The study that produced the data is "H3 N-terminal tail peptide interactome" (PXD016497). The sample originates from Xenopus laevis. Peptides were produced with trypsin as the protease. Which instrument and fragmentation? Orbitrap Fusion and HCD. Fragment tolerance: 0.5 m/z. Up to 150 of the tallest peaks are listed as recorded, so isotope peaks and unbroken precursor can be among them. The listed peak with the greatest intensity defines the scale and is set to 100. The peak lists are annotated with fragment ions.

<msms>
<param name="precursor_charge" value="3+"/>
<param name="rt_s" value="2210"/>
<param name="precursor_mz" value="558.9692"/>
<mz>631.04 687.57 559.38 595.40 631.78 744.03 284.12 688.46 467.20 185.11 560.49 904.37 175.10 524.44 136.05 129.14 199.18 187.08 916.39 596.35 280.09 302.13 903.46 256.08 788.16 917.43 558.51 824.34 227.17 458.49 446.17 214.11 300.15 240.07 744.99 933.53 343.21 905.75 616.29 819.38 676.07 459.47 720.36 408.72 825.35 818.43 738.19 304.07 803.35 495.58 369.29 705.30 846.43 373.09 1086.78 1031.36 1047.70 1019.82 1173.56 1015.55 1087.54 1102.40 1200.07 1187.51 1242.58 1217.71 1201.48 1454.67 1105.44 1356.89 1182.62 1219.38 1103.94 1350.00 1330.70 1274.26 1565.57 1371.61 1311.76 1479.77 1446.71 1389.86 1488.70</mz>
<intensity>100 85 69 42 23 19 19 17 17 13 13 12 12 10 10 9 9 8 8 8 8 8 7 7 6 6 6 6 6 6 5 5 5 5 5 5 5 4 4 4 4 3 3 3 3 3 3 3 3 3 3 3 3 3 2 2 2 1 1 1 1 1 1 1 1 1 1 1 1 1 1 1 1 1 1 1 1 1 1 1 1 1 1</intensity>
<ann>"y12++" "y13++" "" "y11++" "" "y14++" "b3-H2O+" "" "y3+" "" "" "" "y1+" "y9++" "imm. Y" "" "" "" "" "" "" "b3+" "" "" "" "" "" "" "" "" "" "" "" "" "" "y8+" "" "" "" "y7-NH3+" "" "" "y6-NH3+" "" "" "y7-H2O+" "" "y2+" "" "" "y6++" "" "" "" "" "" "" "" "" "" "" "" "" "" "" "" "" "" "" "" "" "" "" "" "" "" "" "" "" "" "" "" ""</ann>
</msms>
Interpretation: TSILAAANPVGGRYER, 0.99
Calculated monoisotopic mass: 1673.8849 Da
Precursor mass error: +0.5 ppm
Backbone bonds with an ion: 10 of 15